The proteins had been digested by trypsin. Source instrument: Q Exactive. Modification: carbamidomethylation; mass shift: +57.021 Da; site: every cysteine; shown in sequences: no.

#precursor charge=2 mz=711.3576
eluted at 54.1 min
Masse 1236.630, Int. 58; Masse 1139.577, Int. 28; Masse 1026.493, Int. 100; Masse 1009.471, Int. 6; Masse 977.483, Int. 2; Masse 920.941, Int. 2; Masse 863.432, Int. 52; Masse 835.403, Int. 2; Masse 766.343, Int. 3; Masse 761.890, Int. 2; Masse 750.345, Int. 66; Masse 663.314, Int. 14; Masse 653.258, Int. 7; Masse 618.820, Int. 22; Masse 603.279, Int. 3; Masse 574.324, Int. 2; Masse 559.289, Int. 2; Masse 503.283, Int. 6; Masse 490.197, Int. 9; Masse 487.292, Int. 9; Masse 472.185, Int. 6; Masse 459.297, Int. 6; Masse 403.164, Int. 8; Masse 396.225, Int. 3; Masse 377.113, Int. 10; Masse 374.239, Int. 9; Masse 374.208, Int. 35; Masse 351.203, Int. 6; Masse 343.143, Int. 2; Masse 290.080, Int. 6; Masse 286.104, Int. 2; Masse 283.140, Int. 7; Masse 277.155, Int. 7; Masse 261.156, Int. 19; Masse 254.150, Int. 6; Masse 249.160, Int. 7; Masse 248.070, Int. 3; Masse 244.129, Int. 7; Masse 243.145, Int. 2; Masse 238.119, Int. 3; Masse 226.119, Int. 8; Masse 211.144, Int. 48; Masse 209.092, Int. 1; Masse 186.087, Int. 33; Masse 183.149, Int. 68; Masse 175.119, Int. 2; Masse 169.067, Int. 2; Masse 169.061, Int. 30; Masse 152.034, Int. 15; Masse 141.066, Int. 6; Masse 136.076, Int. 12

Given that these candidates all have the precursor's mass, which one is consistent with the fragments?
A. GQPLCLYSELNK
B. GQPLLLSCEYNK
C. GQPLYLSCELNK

It's C: GQPLYLSCELNK. Matches among the b and y ions: 10 for A, 8 for B and 14 for C.

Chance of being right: 99%
Peak assignments: y8 at 1026.49, PL-CO internal at 183.15, y6 at 750.35, y10 at 1236.63, y7 at 863.43, PL internal at 211.14, PLY internal at 374.21, b2 at 186.09, b2-NH3 at 169.06, y9 at 1139.58, y10++ at 618.82, y2 at 261.16, y5 at 663.31, imm Y at 136.08, SCE internal at 377.11, y3 at 374.24, PLYL internal at 487.29, LSCE internal at 490.20, QP internal at 226.12, CEL internal at 403.16, b3 at 283.14, LY internal at 277.16, LY-CO internal at 249.16, y2-NH3 at 244.13, CE internal at 290.08, y8-NH3 at 1009.47, y4 at 503.28, SC internal at 248.07, b4 at 396.23, PLYLS internal at 574.32, b5 at 559.29, y2-H2O at 243.15